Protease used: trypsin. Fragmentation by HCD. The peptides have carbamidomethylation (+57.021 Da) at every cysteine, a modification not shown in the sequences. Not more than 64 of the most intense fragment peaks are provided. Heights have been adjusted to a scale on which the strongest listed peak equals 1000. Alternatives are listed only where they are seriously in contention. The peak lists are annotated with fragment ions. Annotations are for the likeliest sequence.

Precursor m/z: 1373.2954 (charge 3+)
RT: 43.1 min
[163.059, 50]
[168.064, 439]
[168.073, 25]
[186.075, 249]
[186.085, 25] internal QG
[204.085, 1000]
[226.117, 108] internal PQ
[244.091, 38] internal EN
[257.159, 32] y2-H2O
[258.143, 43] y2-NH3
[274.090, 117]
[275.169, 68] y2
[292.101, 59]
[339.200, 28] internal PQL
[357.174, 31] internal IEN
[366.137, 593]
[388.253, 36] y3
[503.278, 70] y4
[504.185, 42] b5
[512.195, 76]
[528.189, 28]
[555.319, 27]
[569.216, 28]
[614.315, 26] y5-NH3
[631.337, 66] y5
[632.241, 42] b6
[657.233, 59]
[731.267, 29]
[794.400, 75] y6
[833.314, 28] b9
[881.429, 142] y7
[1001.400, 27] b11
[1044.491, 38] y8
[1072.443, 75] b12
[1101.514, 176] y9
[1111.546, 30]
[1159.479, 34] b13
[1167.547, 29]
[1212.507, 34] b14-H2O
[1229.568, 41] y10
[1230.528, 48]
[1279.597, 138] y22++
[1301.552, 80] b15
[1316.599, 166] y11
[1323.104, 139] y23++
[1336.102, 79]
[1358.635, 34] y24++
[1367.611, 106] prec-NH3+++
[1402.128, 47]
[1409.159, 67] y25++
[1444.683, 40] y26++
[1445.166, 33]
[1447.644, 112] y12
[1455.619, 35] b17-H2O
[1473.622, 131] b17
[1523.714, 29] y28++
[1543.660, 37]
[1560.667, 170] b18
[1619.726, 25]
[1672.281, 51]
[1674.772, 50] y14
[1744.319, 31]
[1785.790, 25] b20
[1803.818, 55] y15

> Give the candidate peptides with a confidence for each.
AGSCQQGSGPAASAATASPQLSSEIENLMSQGYSYQDIQK
How sure: 0.99